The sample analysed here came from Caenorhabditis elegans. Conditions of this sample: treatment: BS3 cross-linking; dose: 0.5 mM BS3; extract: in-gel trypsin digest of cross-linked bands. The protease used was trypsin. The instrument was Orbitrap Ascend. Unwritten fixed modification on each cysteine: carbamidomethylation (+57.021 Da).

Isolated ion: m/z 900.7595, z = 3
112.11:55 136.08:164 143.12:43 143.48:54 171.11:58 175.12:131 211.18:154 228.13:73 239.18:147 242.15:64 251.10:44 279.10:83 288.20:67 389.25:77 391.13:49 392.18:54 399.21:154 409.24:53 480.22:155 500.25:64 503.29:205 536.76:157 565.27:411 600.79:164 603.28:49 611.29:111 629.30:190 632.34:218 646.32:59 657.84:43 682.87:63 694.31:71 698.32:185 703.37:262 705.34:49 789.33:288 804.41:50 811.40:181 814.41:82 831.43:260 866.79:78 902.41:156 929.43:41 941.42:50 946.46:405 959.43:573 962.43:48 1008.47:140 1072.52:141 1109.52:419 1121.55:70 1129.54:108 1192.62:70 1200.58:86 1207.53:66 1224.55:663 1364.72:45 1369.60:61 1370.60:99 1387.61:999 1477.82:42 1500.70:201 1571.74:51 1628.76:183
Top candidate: [+26.0157]-VLCTECIGIGAIYDYDQAENTLR
Confidence: likely, 65%
Precursor neutral mass: 2699.257 Da
Fragment annotation: 136.08 is Imm-Y | 143.12 is int(IG-CO) | 171.11 is int(IG) | 175.12 is y1+ | 211.18 is a2+ | 228.13 is int(GIG) | 239.18 is b2+ | 242.15 is int(IGA) | 251.10 is int(YD-CO) | 279.10 is int(YD) | 288.20 is y2+ | 389.25 is y3+ | 391.13 is int(CTE) | 392.18 is int(IYD) | 399.21 is b3+ | 500.25 is b4+ | 503.29 is y4+ | 611.29 is b5-H2O+ | 629.30 is b5+ | 632.34 is y5+ | 694.31 is y11++ | 703.37 is y6+ | 789.33 is b6+ | 814.41 is y7-NH3+ | 831.43 is y7+ | 902.41 is b7+ | 929.43 is y8-NH3+ | 941.42 is b8-H2O+ | 946.46 is y8+ | 959.43 is b8+ | 1072.52 is b9+ | 1109.52 is y9+ | 1129.54 is b10+ | 1200.58 is b11+ | 1207.53 is y10-NH3+ | 1224.55 is y10+ | 1369.60 is y11-H2O+ | 1370.60 is y11-NH3+ | 1387.61 is y11+ | 1500.70 is y12+ | 1571.74 is y13+ | 1628.76 is y14+